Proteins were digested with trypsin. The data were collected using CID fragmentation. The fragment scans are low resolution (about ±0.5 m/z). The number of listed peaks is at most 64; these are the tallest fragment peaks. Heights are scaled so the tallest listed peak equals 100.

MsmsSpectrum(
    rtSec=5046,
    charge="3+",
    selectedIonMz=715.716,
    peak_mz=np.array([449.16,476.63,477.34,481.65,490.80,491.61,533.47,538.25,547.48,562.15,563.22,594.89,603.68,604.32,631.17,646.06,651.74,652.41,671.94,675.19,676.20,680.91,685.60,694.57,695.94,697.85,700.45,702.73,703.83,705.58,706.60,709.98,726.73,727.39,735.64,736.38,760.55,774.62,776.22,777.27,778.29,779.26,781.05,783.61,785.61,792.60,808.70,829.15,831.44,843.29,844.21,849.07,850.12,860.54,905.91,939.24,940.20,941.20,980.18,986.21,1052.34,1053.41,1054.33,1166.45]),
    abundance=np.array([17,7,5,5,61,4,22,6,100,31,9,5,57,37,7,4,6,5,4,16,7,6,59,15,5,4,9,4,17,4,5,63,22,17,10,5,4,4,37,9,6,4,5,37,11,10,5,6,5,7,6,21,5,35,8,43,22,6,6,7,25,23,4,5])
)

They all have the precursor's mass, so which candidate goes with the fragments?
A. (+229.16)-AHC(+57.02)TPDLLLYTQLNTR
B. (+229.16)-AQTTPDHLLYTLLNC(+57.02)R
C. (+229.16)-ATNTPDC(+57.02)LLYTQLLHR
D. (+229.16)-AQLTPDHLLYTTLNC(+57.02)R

Candidate B, (+229.16)-AQTTPDHLLYTLLNC(+57.02)R.

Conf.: 0.99
Fragment ions: 449.16 (y_3 +NC(+57.02)R), 562.15 (y_4 +L), 675.19 (y_5 +L), 776.22 (y_6 +T), 939.24 (y_7 +Y), 1052.34 (y_8 +L), 651.74 (y_10^2+ +HL), 631.17 (b_4), 843.29 (b_6 +PD), 490.80 (b_7^2+ +H), 547.48 (b_8^2+ +L), 603.68 (b_9^2+ +L), 685.60 (b_10^2+ +Y), 735.64 (b_11^2+ +T), 792.60 (b_12^2+ +L), 849.07 (b_13^2+ +L), 905.91 (b_14^2+ +N), 700.45 (y_11-H2O^2+), 726.73 (b_11-H2O^2+), 563.22 (y_4 isotope), 777.27 (y_6 isotope), 940.20 (y_7 isotope)